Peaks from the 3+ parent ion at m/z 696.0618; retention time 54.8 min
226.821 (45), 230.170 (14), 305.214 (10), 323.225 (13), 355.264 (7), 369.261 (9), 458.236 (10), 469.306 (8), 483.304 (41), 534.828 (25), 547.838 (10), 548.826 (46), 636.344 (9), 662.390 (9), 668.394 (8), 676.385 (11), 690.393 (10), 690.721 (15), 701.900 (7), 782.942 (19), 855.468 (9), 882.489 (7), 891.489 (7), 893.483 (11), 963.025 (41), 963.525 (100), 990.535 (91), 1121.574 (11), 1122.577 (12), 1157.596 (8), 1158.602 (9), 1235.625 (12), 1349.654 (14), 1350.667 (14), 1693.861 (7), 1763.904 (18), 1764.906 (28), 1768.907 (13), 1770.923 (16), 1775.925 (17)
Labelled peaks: 636.344 is y5, 893.483 is y8 +GTV, 990.535 is y9 +P, 1121.574 is y10 +M, 1235.625 is y11 +N, 1349.654 is y12 +N, 369.261 is b1 2+ +[+304.2071]-K[+304.2071], 483.304 is b3 2+ +NN, 548.826 is b4 2+ +M, 676.385 is b7 2+ +PGT, 782.942 is b9 2+ +VN, 855.468 is b10-H2O 2+, 305.214 is cleaved tag, 1122.577 is y10 isotope, 1350.667 is y12 isotope
Matches: {"[+304.2071]-K[+304.2071]NNMPGTVNYALR": 0.99}
PTMs: a TMTpro tag on the N-terminus and a TMTpro tag on K1 | Mass error: -0.7 ppm | Cleavages seen: 8 of 12 | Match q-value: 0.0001 | Source protein: Uncharacterized protein (Bd0075, Q6MRK3) | Protein positions: 624-636 | Taxon: Bdellovibrio bacteriovorus | Order not shown by the fragments: G6-T7, Y10-R13

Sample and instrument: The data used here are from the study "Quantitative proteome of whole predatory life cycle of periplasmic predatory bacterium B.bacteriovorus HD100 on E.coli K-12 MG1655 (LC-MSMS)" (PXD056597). Species: Bdellovibrio bacteriovorus HD100. Experimental condition: strain: HD100 and K-12 MG1655; material: cell pellet; genotype: wild type; medium: Ca/HEPES buffer. The peptides result from digestion with trypsin. The data come from Orbitrap Fusion Lumos.